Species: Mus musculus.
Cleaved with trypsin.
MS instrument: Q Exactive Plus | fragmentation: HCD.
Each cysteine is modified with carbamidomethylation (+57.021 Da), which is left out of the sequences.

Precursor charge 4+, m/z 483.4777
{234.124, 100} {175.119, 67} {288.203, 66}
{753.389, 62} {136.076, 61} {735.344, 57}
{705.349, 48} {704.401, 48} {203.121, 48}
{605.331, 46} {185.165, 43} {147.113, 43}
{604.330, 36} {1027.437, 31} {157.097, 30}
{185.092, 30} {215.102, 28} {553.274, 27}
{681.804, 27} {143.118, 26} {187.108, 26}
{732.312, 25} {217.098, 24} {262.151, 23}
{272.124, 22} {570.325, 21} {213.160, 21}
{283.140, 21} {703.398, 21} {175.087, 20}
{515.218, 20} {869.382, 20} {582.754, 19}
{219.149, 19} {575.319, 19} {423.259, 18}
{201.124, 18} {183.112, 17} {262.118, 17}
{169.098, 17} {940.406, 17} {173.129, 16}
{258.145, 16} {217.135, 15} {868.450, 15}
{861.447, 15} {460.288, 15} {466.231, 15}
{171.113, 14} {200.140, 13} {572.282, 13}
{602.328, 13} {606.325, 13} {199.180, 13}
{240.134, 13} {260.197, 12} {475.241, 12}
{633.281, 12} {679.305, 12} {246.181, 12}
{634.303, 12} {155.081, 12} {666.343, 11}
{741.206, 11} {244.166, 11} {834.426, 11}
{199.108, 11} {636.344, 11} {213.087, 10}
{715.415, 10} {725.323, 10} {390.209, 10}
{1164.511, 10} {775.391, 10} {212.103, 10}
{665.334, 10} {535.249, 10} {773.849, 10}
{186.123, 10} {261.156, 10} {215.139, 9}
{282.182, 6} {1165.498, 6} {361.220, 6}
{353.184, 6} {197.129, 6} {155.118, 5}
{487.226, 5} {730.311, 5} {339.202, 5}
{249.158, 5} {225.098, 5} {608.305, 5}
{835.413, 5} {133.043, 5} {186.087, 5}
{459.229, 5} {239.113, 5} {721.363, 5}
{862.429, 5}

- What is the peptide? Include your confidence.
  VN[Deamidated]GLPSPTHSAHCSFYR (0.98)

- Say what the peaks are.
  Imm-C(cam): 133.043
Imm-Y: 136.076
y1+: 175.119
a2+: 187.108
b2+: 215.102
b3+: 272.124
y4+: 572.282
y9++: 582.754
y10++: 633.281
b7+: 666.343
y11++: 681.804
y12++: 725.323
y5+: 732.312
y13++: 773.849
y6+: 869.382
y7+: 940.406
y8+: 1027.437
y9+: 1164.511

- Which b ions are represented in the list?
  b2, b3 and b7.

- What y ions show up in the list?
  y1, y4, y5, y6, y7, y8, y9, y10, y11, y12 and y13.